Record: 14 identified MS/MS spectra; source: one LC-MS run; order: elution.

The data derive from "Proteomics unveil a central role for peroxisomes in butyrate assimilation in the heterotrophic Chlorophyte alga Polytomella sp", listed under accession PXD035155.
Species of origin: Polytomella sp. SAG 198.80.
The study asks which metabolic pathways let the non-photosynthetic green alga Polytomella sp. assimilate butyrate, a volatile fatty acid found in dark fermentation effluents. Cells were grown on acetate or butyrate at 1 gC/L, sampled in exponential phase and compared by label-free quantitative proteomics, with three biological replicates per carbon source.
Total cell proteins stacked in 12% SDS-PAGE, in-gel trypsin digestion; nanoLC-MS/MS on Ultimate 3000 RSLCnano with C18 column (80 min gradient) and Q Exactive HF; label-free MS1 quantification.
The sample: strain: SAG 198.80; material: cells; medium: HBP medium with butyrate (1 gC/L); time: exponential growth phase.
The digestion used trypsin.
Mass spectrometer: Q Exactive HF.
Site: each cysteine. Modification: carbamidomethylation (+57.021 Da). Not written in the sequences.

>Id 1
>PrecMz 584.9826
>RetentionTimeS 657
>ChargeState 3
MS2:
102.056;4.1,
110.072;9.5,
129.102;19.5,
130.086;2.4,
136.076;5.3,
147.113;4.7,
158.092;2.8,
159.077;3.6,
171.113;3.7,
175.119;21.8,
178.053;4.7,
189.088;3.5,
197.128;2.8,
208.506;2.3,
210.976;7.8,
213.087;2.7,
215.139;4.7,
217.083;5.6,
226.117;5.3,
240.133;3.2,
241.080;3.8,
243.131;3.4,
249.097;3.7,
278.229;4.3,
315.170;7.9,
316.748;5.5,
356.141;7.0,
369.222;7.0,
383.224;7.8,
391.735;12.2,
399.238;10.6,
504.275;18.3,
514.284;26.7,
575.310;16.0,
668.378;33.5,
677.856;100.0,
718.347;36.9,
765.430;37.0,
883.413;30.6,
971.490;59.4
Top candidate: IERPTESSAPSGRPLR
Confidence in the match: strong
Theoretical neutral mass: 1751.9278 Da
Precursor error: -1.1 ppm
Measured neutral mass: 1751.926 Da
Fragment assignments: {"102.056": "imm. E", "158.092": "y1-NH3", "159.077": "int(SA)", "175.119": "y1", "189.088": "int(ES-CO)", "215.139": "a2", "217.083": "int(ES)", "240.133": "b4-NH3(2+)", "243.131": "b2", "383.224": "y7-NH3(2+)", "391.735": "y7(2+)", "399.238": "b3", "504.275": "y14(3+)", "514.284": "y10(2+)", "668.378": "y6-NH3", "677.856": "y13(2+)", "765.430": "y7-NH3", "883.413": "b8-NH3", "971.490": "b9"}

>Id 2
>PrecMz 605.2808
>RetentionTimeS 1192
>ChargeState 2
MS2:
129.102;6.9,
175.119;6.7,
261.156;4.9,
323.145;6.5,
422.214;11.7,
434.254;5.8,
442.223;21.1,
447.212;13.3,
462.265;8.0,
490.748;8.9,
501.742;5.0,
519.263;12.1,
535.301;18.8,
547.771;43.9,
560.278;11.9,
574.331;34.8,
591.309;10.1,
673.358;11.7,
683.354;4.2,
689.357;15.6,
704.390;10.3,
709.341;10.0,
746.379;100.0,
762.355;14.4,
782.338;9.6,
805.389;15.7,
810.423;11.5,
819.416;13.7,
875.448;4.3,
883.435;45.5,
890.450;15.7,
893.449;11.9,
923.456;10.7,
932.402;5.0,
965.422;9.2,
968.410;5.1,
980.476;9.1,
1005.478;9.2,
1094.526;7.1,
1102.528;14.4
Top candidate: QLWNEYDNK
Confidence in the match: strong
Theoretical neutral mass: 1208.5462 Da
Precursor error: +0.7 ppm
Measured neutral mass: 1208.547 Da
Fragment assignments: {"129.102": "y1-H2O", "261.156": "y2", "782.338": "y6", "968.410": "y7"}

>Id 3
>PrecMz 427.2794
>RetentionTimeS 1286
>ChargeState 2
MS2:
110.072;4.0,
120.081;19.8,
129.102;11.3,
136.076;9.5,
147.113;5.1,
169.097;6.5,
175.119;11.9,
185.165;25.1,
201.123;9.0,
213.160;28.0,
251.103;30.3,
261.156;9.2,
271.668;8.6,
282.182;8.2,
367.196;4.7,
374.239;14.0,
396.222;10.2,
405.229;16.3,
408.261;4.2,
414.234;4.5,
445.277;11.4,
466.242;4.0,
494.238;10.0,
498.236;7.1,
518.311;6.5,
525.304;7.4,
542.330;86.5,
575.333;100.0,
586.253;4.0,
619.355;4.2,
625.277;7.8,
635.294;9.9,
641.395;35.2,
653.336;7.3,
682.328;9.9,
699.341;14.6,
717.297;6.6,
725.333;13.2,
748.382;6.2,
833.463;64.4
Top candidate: VLVPALNK
Confidence in the match: very strong
Theoretical neutral mass: 852.5433 Da
Precursor error: +1.1 ppm
Measured neutral mass: 852.544 Da
Fragment assignments: {"129.102": "y1-H2O", "147.113": "y1", "185.165": "a2", "213.160": "b2", "261.156": "y2", "271.668": "y5(2+)", "282.182": "int(PAL)", "374.239": "y3", "396.222": "int(PALN)", "445.277": "y4", "525.304": "y5-NH3", "542.330": "y5", "641.395": "y6"}
Probable second peptide in the scan: GSFAGDLHMYGK/3 at m/z 428.20, with y3 367.196, y4 498.236, y5 635.294, y6 748.382

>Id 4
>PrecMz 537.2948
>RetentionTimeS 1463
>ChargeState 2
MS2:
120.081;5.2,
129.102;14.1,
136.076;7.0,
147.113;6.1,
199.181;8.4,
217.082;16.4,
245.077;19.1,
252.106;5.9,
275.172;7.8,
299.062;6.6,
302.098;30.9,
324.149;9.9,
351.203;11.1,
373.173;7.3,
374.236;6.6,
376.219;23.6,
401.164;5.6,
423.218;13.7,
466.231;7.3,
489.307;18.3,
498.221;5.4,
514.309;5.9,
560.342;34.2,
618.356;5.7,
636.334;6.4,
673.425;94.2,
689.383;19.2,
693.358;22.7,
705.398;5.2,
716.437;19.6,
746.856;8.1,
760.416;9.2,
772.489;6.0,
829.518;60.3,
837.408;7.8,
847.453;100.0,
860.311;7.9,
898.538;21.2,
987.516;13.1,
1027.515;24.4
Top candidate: DEGVLAITAGK
Confidence in the match: very strong
Theoretical neutral mass: 1072.5764 Da
Precursor error: -1.3 ppm
Measured neutral mass: 1072.575 Da
Fragment assignments: {"129.102": "y1-H2O", "147.113": "y1", "217.082": "a2", "245.077": "b2", "275.172": "y3", "302.098": "b3", "373.173": "a4", "376.219": "y4", "401.164": "b4", "489.307": "y5", "560.342": "y6", "673.425": "y7", "772.489": "y8", "829.518": "y9"}

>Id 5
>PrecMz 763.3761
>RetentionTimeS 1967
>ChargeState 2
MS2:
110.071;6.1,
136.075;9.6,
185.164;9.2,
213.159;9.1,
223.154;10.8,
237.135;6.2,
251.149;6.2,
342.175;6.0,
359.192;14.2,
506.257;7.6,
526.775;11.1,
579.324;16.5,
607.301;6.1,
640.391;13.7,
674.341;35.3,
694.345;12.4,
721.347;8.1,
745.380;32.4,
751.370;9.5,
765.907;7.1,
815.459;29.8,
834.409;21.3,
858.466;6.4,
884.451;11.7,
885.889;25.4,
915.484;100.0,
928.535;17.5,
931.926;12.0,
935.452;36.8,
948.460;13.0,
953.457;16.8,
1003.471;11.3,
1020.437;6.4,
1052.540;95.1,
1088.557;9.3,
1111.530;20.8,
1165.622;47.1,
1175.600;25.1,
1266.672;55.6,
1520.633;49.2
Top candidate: VSDLYNLNTFPDK
Confidence in the match: strong
Theoretical neutral mass: 1524.7460 Da
Precursor error: -5.5 ppm
Measured neutral mass: 1524.738 Da
Fragment assignments: {"136.075": "imm. Y", "359.192": "y3", "506.257": "y4", "607.301": "y5", "721.347": "y6", "948.460": "y8", "1003.471": "b9-NH3", "1111.530": "y9"}

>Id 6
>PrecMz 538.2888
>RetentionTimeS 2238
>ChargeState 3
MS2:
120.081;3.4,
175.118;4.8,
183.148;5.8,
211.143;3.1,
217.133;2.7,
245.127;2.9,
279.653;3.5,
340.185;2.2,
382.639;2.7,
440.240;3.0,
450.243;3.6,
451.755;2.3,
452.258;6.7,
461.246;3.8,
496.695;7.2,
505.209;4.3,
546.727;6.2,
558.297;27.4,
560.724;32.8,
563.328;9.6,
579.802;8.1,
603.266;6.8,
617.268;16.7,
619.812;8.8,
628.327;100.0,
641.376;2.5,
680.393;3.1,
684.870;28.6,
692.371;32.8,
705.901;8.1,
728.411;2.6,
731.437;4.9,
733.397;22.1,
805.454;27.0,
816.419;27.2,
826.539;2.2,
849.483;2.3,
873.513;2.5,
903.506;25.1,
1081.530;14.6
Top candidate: FPLPWRPASIGTDR
Confidence in the match: strong
Theoretical neutral mass: 1611.8522 Da
Precursor error: -4.7 ppm
Measured neutral mass: 1611.845 Da
Fragment assignments: {"120.081": "imm. F", "175.118": "y1", "183.148": "int(PL-CO)", "211.143": "int(PL)", "217.133": "a2", "245.127": "b2", "440.240": "int(PWR)", "579.802": "y10(2+)", "619.812": "y11-NH3(2+)", "628.327": "y11(2+)", "684.870": "y12(2+)", "733.397": "y13(2+)", "816.419": "y8"}

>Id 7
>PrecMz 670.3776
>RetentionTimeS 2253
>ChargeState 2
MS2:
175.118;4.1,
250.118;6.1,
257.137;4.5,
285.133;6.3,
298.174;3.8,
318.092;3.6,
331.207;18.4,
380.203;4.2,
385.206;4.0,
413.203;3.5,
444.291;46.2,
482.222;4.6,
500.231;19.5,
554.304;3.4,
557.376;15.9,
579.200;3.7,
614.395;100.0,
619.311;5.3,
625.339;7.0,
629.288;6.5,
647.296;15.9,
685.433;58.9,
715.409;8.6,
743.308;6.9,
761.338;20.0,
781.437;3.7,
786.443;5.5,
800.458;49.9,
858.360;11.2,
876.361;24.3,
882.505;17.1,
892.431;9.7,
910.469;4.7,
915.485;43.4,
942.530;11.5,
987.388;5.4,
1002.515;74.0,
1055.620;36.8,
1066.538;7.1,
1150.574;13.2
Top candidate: HFLGVAPLTWAK
Confidence in the match: strong
Theoretical neutral mass: 1338.7448 Da
Precursor error: -3.1 ppm
Measured neutral mass: 1338.741 Da
Fragment assignments: {"257.137": "a2", "285.133": "b2", "380.203": "b3-H2O", "554.304": "b5", "625.339": "b6", "715.409": "y6", "786.443": "y7", "942.530": "y9", "1055.620": "y10"}

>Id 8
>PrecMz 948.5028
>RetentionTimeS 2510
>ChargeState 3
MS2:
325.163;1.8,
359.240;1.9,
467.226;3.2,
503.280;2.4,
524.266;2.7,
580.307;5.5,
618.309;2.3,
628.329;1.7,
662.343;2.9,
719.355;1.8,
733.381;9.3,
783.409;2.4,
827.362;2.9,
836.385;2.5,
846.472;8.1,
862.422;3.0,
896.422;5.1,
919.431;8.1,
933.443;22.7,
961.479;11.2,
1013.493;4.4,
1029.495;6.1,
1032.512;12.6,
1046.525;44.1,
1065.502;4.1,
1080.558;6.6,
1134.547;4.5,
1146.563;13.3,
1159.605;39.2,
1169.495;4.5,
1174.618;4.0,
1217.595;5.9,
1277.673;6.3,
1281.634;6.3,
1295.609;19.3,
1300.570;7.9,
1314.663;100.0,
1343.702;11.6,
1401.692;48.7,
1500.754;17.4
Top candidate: KYVQNDNAIILAVSPANADLATSDALR
Confidence in the match: very strong
Theoretical neutral mass: 2842.4825 Da
Precursor error: +1.4 ppm
Measured neutral mass: 2842.487 Da
Fragment assignments: {"359.240": "y3", "467.226": "b8(2+)", "580.307": "b10(2+)", "628.329": "b11-NH3(2+)", "662.343": "y6", "733.381": "y7", "846.472": "y8", "862.422": "b7", "933.443": "b8", "961.479": "y9", "1029.495": "b9-NH3", "1032.512": "y10", "1046.525": "b9", "1146.563": "y11", "1159.605": "b10", "1217.595": "y12", "1314.663": "y13", "1401.692": "y14", "1500.754": "y15"}

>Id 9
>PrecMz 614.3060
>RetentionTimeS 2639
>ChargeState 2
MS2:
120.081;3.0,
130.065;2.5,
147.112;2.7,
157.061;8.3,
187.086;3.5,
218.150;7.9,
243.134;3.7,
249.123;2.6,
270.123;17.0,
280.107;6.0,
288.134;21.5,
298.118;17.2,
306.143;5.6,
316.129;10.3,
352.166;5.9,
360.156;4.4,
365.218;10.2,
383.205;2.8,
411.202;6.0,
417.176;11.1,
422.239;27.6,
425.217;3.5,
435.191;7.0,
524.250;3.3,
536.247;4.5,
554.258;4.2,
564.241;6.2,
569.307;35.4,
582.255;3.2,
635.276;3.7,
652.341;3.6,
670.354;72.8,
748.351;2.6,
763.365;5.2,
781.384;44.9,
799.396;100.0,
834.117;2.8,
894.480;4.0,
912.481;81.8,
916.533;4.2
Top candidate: EWIETFGFAK
Confidence in the match: very strong
Theoretical neutral mass: 1226.5972 Da
Precursor error: +0.2 ppm
Measured neutral mass: 1226.597 Da
Fragment assignments: {"120.081": "imm. F", "147.112": "y1", "218.150": "y2", "243.134": "int(IE)", "249.123": "int(TF)", "288.134": "a2", "298.118": "b2-H2O", "306.143": "int(TFG)", "316.129": "b2", "352.166": "int(FGF)", "365.218": "y3", "411.202": "b3-H2O", "422.239": "y4", "569.307": "y5", "652.341": "y6-H2O", "670.354": "y6", "781.384": "y7-H2O", "799.396": "y7", "912.481": "y8"}

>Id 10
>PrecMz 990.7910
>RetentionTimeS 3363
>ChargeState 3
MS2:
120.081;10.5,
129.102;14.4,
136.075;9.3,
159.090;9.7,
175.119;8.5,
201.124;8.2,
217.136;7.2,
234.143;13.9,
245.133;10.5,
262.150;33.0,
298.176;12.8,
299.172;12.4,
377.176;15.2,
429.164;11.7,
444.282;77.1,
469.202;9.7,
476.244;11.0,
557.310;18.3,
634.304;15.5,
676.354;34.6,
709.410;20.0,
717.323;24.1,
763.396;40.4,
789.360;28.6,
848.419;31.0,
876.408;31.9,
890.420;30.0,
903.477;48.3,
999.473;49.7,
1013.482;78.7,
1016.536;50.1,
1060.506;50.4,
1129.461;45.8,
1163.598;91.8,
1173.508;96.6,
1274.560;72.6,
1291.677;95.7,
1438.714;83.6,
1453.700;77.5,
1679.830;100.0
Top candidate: GILGFTDEQVVSSDFTTCSYSSIVDSR
Confidence in the match: strong
Theoretical neutral mass: 2969.3600 Da
Precursor error: -3.0 ppm
Measured neutral mass: 2969.351 Da
Fragment assignments: {"120.081": "imm. F", "136.075": "imm. Y", "175.119": "y1", "262.150": "y2", "377.176": "y3", "476.244": "y4", "676.354": "y6", "763.396": "y7", "1013.482": "y9", "1060.506": "b10", "1173.508": "y10", "1274.560": "y11"}

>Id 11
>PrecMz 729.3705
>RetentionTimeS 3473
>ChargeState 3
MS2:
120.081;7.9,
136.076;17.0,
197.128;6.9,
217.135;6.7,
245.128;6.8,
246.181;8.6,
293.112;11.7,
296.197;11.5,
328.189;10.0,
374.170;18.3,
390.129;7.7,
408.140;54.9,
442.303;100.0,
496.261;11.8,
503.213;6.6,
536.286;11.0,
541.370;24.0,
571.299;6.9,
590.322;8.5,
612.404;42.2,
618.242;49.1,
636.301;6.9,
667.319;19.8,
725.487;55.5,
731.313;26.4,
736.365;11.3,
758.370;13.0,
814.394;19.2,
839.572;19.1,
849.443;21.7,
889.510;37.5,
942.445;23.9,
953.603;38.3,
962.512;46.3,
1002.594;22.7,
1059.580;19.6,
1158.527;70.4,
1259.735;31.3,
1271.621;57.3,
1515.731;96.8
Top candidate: VLDVMLPFLTDQFGNPHSR
Confidence in the match: strong
Theoretical neutral mass: 2185.0990 Da
Precursor error: -4.3 ppm
Measured neutral mass: 2185.090 Da
Fragment assignments: {"120.081": "imm. F", "245.128": "y2-NH3", "328.189": "b3", "496.261": "y4", "636.301": "y11(2+)", "667.319": "y6", "758.370": "y13(2+)", "814.394": "y7", "942.445": "y8", "1158.527": "y10", "1271.621": "y11", "1515.731": "y13"}

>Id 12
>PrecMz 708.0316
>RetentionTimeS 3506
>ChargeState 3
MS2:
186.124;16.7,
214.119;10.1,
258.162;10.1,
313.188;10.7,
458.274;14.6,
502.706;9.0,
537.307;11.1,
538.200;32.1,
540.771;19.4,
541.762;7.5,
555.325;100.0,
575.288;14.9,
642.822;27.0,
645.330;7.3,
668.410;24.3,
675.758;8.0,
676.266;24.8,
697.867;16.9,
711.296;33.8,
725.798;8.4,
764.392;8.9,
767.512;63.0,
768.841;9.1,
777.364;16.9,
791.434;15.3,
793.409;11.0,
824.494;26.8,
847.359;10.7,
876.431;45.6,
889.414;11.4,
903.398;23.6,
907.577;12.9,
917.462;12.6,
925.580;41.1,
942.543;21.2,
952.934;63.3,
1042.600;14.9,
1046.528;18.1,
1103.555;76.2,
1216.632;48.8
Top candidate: WVTYENLLGGIVAMHSGFK
Confidence in the match: strong
Theoretical neutral mass: 2121.0717 Da
Precursor error: +0.6 ppm
Measured neutral mass: 2121.073 Da
Fragment assignments: {"575.288": "y5", "777.364": "y7", "876.431": "y8", "1046.528": "y10", "1103.555": "y11", "1216.632": "y12"}

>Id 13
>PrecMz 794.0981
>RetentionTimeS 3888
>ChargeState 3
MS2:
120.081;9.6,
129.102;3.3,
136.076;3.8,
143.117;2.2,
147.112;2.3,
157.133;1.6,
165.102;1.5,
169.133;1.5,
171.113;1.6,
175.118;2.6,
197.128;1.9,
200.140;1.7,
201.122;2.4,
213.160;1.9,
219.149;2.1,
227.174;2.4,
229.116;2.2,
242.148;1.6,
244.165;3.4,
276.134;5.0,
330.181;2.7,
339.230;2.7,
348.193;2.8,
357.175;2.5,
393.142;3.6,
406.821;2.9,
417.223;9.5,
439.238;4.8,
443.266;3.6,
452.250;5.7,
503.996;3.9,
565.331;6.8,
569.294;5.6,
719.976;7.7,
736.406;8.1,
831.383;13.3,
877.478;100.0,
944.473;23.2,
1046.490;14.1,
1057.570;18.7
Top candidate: YDNIEPVLLVTFVPSGALGTFK
Confidence in the match: strong
Theoretical neutral mass: 2379.2726 Da
Precursor error: -0.1 ppm
Measured neutral mass: 2379.272 Da
Fragment assignments: {"120.081": "imm. F", "129.102": "y1-H2O", "136.076": "imm. Y", "143.117": "int(LG-CO)", "147.112": "y1", "169.133": "int(PV-CO)", "171.113": "int(LG)", "197.128": "int(PV)", "201.122": "int(VT)", "213.160": "int(VL)", "227.174": "int(LL)", "242.148": "int(GAL)", "330.181": "int(VTF-H2O)", "348.193": "int(VTF)", "357.175": "int(NIE)", "393.142": "b3", "439.238": "y9(2+)", "452.250": "y4", "565.331": "y5", "831.383": "b7", "877.478": "y9", "944.473": "b8", "1057.570": "b9"}

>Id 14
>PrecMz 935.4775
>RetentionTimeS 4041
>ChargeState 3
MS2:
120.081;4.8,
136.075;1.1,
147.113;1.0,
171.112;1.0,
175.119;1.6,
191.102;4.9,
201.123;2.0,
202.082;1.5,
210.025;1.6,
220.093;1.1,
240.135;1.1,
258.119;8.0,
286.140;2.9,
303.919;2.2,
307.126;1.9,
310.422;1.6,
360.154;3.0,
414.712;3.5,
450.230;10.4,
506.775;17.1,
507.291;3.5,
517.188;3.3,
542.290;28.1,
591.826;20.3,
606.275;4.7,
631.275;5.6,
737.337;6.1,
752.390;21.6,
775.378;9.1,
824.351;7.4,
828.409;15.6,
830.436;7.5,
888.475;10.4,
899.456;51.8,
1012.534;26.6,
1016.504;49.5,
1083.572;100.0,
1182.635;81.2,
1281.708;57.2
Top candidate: RVETINDALAVVGEAVETLSSGSTDVTA
Confidence in the match: strong
Theoretical neutral mass: 2803.4087 Da
Precursor error: +0.7 ppm
Measured neutral mass: 2803.411 Da
Fragment assignments: {"120.081": "b2-NH3(2+)", "171.112": "int(AV)", "191.102": "y2", "201.123": "int(LS)", "286.140": "int(VGE)", "414.712": "b7(2+)", "450.230": "b8(2+)", "506.775": "b9(2+)", "542.290": "b10(2+)", "591.826": "b11(2+)", "737.337": "y8", "824.351": "y9", "828.409": "b7", "899.456": "b8", "1012.534": "b9", "1083.572": "b10", "1182.635": "b11", "1281.708": "b12"}